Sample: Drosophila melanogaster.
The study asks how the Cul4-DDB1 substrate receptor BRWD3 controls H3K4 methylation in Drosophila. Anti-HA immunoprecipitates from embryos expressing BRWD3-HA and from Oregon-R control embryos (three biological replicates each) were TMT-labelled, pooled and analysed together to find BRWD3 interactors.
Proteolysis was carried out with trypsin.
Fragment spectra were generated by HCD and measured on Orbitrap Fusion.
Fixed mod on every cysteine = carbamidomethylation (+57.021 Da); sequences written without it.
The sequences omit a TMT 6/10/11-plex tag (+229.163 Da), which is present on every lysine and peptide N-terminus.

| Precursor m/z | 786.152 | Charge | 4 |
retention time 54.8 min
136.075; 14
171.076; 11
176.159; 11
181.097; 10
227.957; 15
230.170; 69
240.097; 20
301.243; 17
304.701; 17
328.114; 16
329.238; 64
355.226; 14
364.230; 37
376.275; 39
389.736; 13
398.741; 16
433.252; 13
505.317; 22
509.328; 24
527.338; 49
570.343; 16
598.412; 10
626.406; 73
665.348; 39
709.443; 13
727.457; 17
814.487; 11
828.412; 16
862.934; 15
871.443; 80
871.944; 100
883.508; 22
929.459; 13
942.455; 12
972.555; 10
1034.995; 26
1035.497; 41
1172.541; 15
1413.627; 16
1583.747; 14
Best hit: VPTVTSSATPDDPKDTENYCEK [99%]
Formula: C126[13C]12H220N29[15N]3O48S | Intensity explained: 79% | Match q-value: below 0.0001
Assigned peaks: 136.075 [immonium Y], 230.170 [tag ion], 301.243 [a1], 328.114 [PDD internal], 329.238 [b1], 376.275 [y1], 505.317 [y2], 509.328 [b3-18], 527.338 [b3], 570.343 [DPK internal], 598.412 [a4], 626.406 [b4], 665.348 [y3], 709.443 [b5-18], 727.457 [b5], 814.487 [b6], 828.412 [y4], 862.934 [y10-17^2+], 871.443 [y10^2+], 871.944 [y10^2+ isotope], 883.508 [b7-18], 942.455 [y5], 972.555 [b8], 1034.995 [y13^2+], 1035.497 [y13^2+ isotope], 1172.541 [y7]